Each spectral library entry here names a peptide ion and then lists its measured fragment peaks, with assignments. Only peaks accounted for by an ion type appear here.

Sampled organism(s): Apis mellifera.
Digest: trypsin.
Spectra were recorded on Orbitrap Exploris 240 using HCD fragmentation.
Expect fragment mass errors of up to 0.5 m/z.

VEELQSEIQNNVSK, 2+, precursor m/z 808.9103
129.2	12	y1-H2O+
147.2	12	y1+
201.2	59	a2+
229.2	100	b2+
234.3	27	y2+
358.2	67	b3+
447.3	14	y4+
471.3	13	b4+
561.3	23	y5+
672.4	14	y6-NH3+
689.4	21	y6+
802.5	21	y7+
1018.7	39	y9+
1019.6	15	y9+ iso1
1129.7	16	y10-NH3+
1146.7	14	y10+
Reliability: 0.99